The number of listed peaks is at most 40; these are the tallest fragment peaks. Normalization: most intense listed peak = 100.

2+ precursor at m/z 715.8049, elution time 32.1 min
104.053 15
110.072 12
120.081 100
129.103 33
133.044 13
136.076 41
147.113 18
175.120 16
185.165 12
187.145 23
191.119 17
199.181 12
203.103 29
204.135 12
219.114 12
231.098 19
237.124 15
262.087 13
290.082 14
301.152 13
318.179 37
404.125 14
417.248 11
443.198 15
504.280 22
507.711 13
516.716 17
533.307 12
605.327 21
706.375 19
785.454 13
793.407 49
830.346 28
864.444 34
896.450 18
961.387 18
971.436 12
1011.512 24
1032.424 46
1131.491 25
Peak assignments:
imm(M)	104.053
imm(F)	120.081
a1	133.044
y1	175.120
a2	262.087
b2	290.082
b3	404.125
y5	533.307
y8	896.450
Peptide: C(cam)ENMTFDTGISR
How sure: probable
Could also be: -
Chemical formula: C57H91N17O22S2
Monoisotopic mass: 1429.5966 Da
Matched intensity: 24%
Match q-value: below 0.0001
Precursor neutral mass: 1429.595 Da
Residues whose order the peaks leave open: C1-E2, T5-D7, T8-S11
Likely also present: TYGGHGEQMAVFASTTSVNGK, charge 3, m/z 714.67; its peaks: y1 147.113, y2 204.135, y3 318.179, y4 417.248, y5 504.280, y6 605.327, y7 706.375, y8 793.407, b8 830.346, y9 864.444, b9 961.387, y10 1011.512, b10 1032.424, b11 1131.491

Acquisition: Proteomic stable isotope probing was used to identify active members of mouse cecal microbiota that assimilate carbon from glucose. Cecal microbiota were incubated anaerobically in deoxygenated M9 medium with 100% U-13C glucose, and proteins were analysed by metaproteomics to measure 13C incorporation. Sample conditions: organism: mouse cecal microbiota; treatment: 100% U-13C glucose labelling; medium: deoxygenated M9 medium with 0.3 g/L sodium thioglycolate; setting: anaerobic incubation. The digest was prepared with trypsin. The spectra come from Orbitrap Fusion Lumos, and fragmentation was by HCD.